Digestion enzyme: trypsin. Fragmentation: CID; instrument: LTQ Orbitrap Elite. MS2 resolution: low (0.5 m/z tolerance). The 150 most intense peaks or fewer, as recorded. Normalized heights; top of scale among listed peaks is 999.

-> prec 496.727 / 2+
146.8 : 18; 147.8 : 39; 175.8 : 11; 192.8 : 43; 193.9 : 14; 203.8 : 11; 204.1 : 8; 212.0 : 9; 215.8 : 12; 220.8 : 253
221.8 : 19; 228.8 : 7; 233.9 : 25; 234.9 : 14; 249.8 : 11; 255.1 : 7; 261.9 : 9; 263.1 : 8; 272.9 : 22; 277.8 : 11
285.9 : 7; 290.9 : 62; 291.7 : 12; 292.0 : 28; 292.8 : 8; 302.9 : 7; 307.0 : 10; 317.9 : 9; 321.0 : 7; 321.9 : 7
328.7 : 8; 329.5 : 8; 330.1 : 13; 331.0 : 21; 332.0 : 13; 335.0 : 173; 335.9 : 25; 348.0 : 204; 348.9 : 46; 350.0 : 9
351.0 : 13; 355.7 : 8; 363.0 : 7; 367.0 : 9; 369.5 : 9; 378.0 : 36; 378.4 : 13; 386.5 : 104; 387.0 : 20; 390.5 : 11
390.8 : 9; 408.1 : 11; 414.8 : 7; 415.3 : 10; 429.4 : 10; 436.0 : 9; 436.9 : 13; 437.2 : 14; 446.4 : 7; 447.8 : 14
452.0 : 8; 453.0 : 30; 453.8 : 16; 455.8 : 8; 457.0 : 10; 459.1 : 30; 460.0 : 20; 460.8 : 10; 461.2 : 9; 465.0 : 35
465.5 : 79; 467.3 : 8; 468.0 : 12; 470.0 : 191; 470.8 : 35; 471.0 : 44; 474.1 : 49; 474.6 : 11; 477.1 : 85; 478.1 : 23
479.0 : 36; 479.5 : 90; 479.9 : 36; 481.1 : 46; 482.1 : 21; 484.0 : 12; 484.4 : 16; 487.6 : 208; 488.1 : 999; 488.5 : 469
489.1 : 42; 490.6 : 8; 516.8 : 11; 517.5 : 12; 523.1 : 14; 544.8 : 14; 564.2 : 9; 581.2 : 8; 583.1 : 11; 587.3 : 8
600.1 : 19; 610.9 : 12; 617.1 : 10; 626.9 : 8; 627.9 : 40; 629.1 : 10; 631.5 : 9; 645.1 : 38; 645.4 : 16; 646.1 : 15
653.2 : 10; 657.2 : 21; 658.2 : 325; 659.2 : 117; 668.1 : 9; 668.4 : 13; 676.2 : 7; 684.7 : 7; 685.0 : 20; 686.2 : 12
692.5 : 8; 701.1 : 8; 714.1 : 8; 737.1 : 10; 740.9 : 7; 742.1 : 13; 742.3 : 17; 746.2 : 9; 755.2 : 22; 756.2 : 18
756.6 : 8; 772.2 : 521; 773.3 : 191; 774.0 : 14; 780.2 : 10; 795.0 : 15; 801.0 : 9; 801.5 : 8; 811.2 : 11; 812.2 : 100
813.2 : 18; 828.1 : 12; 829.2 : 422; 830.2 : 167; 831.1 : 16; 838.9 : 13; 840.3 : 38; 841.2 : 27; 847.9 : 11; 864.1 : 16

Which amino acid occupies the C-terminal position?
Lysine, written K.

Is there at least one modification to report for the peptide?
No modification to report.

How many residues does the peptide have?
It has 9 residues.

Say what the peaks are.
y2 +SK: 233.9
y3 +G: 290.9
y4 +G: 348.0
y6 +YF: 658.2
y7 +N: 772.2
y7²⁺: 386.5
y8 +G: 829.2
b2 +YG: 220.8
b3 +N: 335.0
b5 +YF: 645.1
y3-H2O: 272.9
y4-NH3: 331.0
y5-H2O: 477.1
y7-NH3: 755.2
y8-NH3: 812.2
b4-NH3: 481.1
a4: 470.0
parent-H2O²⁺: 487.6
parent-NH3²⁺: 488.5
y6 M+1: 659.2
y7 M+1: 773.3
y8-NH3 M+1: 813.2
y8 M+1: 830.2

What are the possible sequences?
YGNYFGGSK
Confidence in the match: 0.99

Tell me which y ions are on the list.
y2, y3, y4, y6, y7 and y8.